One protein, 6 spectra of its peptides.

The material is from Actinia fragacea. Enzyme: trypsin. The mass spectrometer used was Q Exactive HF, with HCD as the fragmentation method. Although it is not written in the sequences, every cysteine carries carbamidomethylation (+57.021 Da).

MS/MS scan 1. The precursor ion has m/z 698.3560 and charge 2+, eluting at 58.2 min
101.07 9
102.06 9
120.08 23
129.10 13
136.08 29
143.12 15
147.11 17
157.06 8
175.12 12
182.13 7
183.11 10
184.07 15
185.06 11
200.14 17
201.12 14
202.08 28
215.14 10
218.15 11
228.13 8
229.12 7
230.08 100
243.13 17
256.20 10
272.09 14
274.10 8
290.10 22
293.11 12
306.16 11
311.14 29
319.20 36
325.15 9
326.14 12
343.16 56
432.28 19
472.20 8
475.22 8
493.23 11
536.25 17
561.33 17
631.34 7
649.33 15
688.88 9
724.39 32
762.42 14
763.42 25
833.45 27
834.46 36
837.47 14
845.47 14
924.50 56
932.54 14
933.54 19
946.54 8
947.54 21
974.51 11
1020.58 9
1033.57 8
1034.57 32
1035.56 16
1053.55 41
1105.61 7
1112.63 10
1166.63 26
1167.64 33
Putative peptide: NDLESLYEITAK
Match probability: 99%
Peak annotations:
* 147.11 = y1
* 218.15 = y2
* 319.20 = y3
* 432.28 = y4
* 561.33 = y5
* 724.39 = y6
* 837.47 = y7
* 924.50 = y8
* 1053.55 = y9
* 1166.63 = y10
* 230.08 = b2
* 343.16 = b3
* 472.20 = b4
* 129.10 = y1-H2O
* 200.14 = y2-H2O
* 201.12 = y2-NH3
* 325.15 = b3-H2O
* 326.14 = b3-NH3
* 202.08 = a2
* 215.14 = internal-IT
* 229.12 = internal-DL
* 243.13 = internal-LE
* 293.11 = internal-YE
* 493.23 = internal-ESLY
* 102.06 = Imm-E
* 136.08 = Imm-Y
* 1167.64 = y10 isotope

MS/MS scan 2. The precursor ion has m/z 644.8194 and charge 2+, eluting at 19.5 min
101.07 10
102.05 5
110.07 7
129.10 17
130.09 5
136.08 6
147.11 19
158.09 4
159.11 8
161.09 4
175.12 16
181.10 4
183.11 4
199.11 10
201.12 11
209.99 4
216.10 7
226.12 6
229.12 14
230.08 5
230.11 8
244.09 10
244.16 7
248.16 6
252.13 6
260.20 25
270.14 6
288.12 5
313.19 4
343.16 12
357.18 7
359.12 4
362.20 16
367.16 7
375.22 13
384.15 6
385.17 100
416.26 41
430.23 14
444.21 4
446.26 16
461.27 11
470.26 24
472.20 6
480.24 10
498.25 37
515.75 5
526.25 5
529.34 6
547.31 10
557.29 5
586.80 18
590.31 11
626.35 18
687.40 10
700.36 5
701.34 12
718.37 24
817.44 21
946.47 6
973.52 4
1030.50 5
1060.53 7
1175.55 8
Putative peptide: LDNEVQEVNTK
Match probability: 99%
Peak annotations:
* 147.11 = y1
* 248.16 = y2
* 362.20 = y3
* 461.27 = y4
* 590.31 = y5
* 718.37 = y6
* 817.44 = y7
* 946.47 = y8
* 1060.53 = y9
* 1175.55 = y10
* 229.12 = b2
* 343.16 = b3
* 472.20 = b4
* 129.10 = y1-H2O
* 130.09 = y1-NH3
* 700.36 = y6-H2O
* 701.34 = y6-NH3
* 201.12 = a2
* 444.21 = a4
* 357.18 = internal-EVQ
* 359.12 = internal-DNE
* 101.07 = Imm-Q
* 102.05 = Imm-E

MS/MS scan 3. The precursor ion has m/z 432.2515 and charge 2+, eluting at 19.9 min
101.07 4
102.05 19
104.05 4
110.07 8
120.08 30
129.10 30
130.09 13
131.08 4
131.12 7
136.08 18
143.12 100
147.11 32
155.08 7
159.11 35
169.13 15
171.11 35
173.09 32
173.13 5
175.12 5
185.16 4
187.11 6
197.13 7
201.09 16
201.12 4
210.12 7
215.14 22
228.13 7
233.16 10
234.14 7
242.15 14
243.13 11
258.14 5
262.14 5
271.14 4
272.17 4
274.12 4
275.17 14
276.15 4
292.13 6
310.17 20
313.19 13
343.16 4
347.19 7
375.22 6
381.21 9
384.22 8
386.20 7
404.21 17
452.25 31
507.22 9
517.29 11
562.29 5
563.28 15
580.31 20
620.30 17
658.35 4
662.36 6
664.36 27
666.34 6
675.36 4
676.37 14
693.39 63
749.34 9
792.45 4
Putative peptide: AVLQAAYK
Match probability: 99%
Peak annotations:
* 147.11 = y1
* 310.17 = y2
* 381.21 = y3
* 452.25 = y4
* 580.31 = y5
* 693.39 = y6
* 792.45 = y7
* 171.11 = b2
* 129.10 = y1-H2O
* 130.09 = y1-NH3
* 563.28 = y5-NH3
* 676.37 = y6-NH3
* 143.12 = a2
* 242.15 = internal-LQ
* 271.14 = internal-QAA
* 313.19 = internal-LQA
* 384.22 = internal-LQAA
* 101.07 = Imm-Q
* 136.08 = Imm-Y

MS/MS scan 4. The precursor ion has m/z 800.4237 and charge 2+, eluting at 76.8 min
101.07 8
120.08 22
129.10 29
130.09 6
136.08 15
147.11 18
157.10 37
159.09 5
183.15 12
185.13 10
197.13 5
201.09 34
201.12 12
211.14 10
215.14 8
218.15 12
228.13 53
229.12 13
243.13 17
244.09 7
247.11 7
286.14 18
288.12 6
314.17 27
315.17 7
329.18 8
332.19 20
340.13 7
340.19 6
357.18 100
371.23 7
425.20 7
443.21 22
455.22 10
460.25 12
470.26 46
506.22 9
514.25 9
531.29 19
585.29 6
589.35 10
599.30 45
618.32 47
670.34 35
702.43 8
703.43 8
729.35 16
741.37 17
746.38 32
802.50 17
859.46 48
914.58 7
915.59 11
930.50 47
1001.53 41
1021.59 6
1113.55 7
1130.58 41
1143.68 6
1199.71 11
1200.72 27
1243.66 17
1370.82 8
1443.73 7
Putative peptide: [+43.0058]-IAELEAALQSAQNAK
Match probability: 90%
Peak annotations:
* 147.11 = y1
* 218.15 = y2
* 332.19 = y3
* 460.25 = y4
* 531.29 = y5
* 618.32 = y6
* 746.38 = y7
* 859.46 = y8
* 930.50 = y9
* 1001.53 = y10
* 1130.58 = y11
* 1243.66 = y12
* 1443.73 = y14
* 157.10 = b1
* 228.13 = b2
* 357.18 = b3
* 470.26 = b4
* 599.30 = b5
* 670.34 = b6
* 741.37 = b7
* 130.09 = y1-NH3
* 201.12 = y2-NH3
* 315.17 = y3-NH3
* 729.35 = y7-NH3
* 1113.55 = y11-NH3
* 129.10 = a1
* 329.18 = a3
* 185.13 = internal-AL
* 201.09 = internal-AE
* 215.14 = internal-EL-CO
* 243.13 = internal-EL
* 314.17 = internal-AEL
* 443.21 = internal-AELE
* 101.07 = Imm-Q

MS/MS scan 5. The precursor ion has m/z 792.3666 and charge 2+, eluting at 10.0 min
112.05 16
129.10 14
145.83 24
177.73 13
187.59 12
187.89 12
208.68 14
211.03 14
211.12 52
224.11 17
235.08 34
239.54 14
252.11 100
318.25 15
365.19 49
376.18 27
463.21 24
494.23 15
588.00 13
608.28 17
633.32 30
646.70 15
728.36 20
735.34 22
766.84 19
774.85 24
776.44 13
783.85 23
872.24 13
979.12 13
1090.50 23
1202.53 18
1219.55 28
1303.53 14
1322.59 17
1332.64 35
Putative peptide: NHLENTNQGLSNDK
Match probability: 90%
Peak annotations:
* 376.18 = y3
* 463.21 = y4
* 633.32 = y6
* 1090.50 = y10
* 1219.55 = y11
* 1332.64 = y12
* 735.34 = y13++
* 252.11 = b2
* 365.19 = b3
* 494.23 = b4
* 608.28 = b5
* 1322.59 = b12
* 129.10 = y1-H2O
* 1202.53 = y11-NH3
* 235.08 = b2-NH3
* 224.11 = a2
* 783.85 = prec-NH3++

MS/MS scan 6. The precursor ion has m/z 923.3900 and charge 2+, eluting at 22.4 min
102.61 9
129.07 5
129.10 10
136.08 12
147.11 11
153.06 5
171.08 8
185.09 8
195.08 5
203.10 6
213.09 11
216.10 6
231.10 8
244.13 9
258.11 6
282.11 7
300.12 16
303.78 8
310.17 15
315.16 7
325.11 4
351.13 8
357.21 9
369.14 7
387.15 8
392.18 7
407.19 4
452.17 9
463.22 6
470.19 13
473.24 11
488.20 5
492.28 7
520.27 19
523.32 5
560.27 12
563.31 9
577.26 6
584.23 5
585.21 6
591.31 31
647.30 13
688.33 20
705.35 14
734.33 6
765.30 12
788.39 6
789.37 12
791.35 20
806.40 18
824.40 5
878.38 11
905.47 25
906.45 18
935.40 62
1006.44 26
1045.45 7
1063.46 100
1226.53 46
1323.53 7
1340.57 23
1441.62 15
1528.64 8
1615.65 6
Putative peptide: ETSSTNYGAGSGSSSYYK
Match probability: 99%
Peak annotations:
* 147.11 = y1
* 310.17 = y2
* 473.24 = y3
* 560.27 = y4
* 647.30 = y5
* 734.33 = y6
* 791.35 = y7
* 878.38 = y8
* 935.40 = y9
* 1006.44 = y10
* 1063.46 = y11
* 1226.53 = y12
* 1340.57 = y13
* 1441.62 = y14
* 1528.64 = y15
* 231.10 = b2
* 129.10 = y1-H2O
* 1045.45 = y11-H2O
* 1323.53 = y13-NH3
* 213.09 = b2-H2O
* 300.12 = b3-H2O
* 387.15 = b4-H2O
* 488.20 = b5-H2O
* 765.30 = b7-H2O
* 203.10 = a2
* 129.07 = internal-GA
* 216.10 = internal-TN
* 136.08 = Imm-Y

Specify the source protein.
Major antigen-like (LOC116302485, A0A6P8ILG1, Actinia tenebrosa).